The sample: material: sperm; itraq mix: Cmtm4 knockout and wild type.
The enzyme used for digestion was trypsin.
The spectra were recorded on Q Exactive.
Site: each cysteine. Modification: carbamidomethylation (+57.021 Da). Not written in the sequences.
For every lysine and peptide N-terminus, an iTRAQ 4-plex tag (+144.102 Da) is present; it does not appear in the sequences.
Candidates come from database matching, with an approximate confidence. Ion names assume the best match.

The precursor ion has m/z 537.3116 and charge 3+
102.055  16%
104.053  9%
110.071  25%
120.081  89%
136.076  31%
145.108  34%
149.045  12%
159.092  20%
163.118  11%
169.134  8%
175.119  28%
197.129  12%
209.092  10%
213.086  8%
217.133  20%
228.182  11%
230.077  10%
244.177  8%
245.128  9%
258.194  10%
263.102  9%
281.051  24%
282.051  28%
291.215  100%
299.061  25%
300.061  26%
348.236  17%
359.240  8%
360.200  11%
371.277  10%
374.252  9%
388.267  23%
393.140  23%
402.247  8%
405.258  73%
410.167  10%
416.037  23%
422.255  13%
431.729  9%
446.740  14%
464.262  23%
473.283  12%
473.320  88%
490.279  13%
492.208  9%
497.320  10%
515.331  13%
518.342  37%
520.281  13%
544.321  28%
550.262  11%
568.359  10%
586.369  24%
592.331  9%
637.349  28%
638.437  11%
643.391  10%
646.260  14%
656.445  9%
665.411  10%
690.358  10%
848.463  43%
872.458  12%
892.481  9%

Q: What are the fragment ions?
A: 291.215 is y1 +K | 348.236 is y2 +G | 405.258 is y3 +G | 518.342 is y4 +L | 665.411 is y5 +F | 244.177 is b1 +V | 515.331 is b4 +LGT | 586.369 is b5 +A | 848.463 is b7 +FD | 497.320 is b4-H2O | 568.359 is b5-H2O | 120.081 is imm(F) | 145.108 is cleaved tag

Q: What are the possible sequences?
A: VLGTAFDPFLGGK [secure]

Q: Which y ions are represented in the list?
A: y1, y2, y3, y4 and y5.

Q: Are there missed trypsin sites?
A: Zero.